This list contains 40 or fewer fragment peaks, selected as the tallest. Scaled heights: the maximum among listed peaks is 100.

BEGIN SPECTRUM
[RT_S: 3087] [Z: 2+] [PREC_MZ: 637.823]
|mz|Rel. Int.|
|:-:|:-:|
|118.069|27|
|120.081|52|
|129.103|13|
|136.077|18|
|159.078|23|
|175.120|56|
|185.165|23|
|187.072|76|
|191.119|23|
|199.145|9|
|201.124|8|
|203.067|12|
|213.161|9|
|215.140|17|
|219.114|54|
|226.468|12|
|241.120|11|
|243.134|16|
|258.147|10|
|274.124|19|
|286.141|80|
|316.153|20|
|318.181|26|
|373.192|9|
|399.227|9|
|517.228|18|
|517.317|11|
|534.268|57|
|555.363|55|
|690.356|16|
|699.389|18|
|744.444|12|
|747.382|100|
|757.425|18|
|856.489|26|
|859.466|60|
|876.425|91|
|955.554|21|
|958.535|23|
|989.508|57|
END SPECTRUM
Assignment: DAVLEGGVPFDR (confidence 99%)
Modified residues: none
Elemental formula: C56H87N15O19
Matched intensity: 57%
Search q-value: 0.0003
Measured neutral mass: 1273.631 Da
Residues whose order the peaks leave open: D1-A2, G7-V8, P9-D11
Peak annotations: imm(F) at 120.08, a2 at 159.08, y1 at 175.12, int VL-CO at 185.17, b2 at 187.07, int VL at 213.16, int LE-CO at 215.14, int LE at 243.13, a3 at 258.15, b3 at 286.14, b4 at 399.23, y4 at 534.27, y6 at 690.36, y7 at 747.38, y8 at 876.43, y9 at 989.51
Likely interfering peptide: AFVVVSDPIVAR/2 at m/z 636.87, with b2 at 219.11, b3 at 318.18, y5 at 555.36, y7 at 757.43, y8 at 856.49

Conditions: Digestion was done with trypsin. Fragmentation was done with HCD.